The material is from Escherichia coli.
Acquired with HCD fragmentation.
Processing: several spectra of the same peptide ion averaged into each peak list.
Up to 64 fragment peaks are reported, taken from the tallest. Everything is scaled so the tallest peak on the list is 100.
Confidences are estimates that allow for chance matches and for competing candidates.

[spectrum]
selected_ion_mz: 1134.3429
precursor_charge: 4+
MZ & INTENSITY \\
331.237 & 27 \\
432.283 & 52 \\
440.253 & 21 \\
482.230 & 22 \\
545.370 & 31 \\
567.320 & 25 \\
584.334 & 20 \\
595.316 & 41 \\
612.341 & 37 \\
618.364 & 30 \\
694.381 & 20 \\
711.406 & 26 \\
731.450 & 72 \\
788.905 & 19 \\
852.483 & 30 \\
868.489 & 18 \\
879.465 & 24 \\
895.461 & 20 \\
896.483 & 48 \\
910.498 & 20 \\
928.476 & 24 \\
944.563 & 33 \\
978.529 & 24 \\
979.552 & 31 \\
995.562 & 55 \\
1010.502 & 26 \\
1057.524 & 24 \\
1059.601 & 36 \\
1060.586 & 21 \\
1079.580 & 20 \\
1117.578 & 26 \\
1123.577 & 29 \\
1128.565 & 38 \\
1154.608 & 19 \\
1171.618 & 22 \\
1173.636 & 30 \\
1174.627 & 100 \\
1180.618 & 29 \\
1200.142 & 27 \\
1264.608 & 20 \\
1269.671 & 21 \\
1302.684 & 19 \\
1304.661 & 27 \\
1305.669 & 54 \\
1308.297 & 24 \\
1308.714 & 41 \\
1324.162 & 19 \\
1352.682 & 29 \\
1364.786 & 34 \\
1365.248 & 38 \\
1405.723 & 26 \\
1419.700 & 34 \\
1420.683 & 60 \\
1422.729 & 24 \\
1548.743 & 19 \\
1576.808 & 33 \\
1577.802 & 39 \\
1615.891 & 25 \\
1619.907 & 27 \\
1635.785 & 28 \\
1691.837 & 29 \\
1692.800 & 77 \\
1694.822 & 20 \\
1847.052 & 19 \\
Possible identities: {"VGVENLVNAVPQLKDIANVKGEQVVN[Deamidated]IGSQDMN[Deamidated]DNVWLTLAK": "toss-up", "VGVENLVNAVPQLKDIAN[Deamidated]VKGEQVVNIGSQDMN[Deamidated]DNVWLTLAK": "long shot"}
The peaks do not settle the modification site.
Fragment assignments, assuming the first: 331.237 is y3, 432.283 is y4, 482.230 is b5-NH3, 545.370 is y5, 595.316 is b6-NH3, 612.341 is b6, 694.381 is b7-NH3, 711.406 is b7, 731.450 is y6, 868.489 is a9, 879.465 is b9-NH3, 896.483 is b9, 910.498 is b26+++, 944.563 is y8, 978.529 is b10-NH3, 995.562 is b10, 1010.502 is y18++, 1059.601 is y9, 1174.627 is y10, 1180.618 is y32+++, 1200.142 is b23-NH3++, 1305.669 is y11, 1365.248 is b26++, 1420.683 is y12, 1548.743 is y13, 1635.785 is y14, 1692.800 is y15